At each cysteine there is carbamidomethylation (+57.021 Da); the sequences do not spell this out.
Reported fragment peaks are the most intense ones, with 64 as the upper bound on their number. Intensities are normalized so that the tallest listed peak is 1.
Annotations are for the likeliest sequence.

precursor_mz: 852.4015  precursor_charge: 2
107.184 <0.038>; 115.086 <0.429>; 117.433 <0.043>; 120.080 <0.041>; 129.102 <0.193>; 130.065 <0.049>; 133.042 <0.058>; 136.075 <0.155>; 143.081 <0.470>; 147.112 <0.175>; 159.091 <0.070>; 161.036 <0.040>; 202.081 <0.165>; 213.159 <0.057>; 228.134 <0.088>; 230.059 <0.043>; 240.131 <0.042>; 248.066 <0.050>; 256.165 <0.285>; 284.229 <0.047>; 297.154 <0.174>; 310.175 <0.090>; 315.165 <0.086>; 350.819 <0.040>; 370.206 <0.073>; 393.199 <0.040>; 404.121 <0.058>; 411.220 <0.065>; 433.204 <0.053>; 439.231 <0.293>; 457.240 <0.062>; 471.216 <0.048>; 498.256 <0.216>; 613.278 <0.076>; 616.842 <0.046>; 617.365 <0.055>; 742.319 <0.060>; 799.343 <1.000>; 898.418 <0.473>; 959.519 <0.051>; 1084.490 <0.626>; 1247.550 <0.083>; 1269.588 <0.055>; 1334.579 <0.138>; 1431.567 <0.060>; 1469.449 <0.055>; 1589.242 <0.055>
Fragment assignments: y_1 = 147.112; y_2 = 310.175; y_3 = 411.220; y_4 = 498.256; y_5 = 613.278; y_6 = 742.319; y_7 = 799.343; y_8 = 898.418; y_9 = 1084.490; y_10 = 1247.550; y_11 = 1334.579; b_1 = 143.081; b_2 = 256.165; b_3 = 370.206; b_4 = 457.240; y_1-18 = 129.102; b_4-18 = 439.231; a_1 = 115.086; internal NS = 202.081; internal LN = 228.134; internal LNS-18 = 297.154; internal LNS = 315.165; Imm-Y = 136.075; Imm-W = 159.091
First choice: (carb)-VLNSYWVGEDSTYK (90%)
Calculated mass: 1702.7839 Da
Precursor error: +2.7 ppm
Bond coverage: 13 of 13
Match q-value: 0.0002
Protein match: Large ribosomal subunit protein eL15 (RPL15, P61313)
Residues: 115-128
Residues the ladder does not order: none

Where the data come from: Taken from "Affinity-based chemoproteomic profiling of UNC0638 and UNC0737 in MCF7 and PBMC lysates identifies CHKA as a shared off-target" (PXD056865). Derived from Homo sapiens. The sample was digested using trypsin. The instrument used was Q Exactive. Fragment peaks have been charge-reduced to 1+ wherever their charge could be determined.